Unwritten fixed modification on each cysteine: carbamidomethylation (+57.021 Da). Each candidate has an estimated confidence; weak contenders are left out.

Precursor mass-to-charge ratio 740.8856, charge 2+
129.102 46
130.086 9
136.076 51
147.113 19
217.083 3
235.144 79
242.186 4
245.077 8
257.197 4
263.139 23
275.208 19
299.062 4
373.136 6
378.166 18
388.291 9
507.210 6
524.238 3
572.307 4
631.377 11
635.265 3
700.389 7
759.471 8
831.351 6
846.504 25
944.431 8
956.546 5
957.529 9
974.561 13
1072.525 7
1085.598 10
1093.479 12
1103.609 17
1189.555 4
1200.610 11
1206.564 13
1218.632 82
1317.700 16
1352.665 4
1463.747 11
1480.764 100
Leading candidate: YVDEQSKNELKK (prob. 0.99)
Chemical formula: C64H105N17O23
Calculated mass: 1479.7569 Da
Error: -0.2 ppm
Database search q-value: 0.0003
Protein match: Small ribosomal subunit protein uS9A (RPS16A, P0CX51)
Order taken from the database: N8-E9
Assigned peaks:
ion	m/z
y1	147.113
y2	275.208
y3	388.291
y5	631.377
y6	759.471
y7	846.504
y8	974.561
y9	1103.609
y10	1218.632
y11	1317.700
b2	263.139
b3	378.166
b4	507.210
b5	635.265
b9	1093.479
b10	1206.564
y1-H2O	129.102
y1-NH3	130.086
y2-H2O	257.197
y8-H2O	956.546
y8-NH3	957.529
y9-H2O	1085.598
y10-H2O	1200.610
a2	235.144
prec	1480.764
int DE-CO	217.083
int LK	242.186
int DE	245.077
int DEQ	373.136
Y immonium	136.076

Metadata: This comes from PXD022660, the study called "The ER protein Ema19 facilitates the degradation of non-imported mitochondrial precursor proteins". Species in the dataset: Chlamydomonas reinhardtii and Saccharomyces cerevisiae. Recorded for this sample: material: cell lysate; medium: full medium with 2% glucose; extract: GFP-Trap co-immunoprecipitation, on-bead tryptic digest. For digestion, trypsin was used. Run on Q Exactive HF. Peaks come from MaxQuant's processed lists, in which most multiply charged fragments are given as 1+.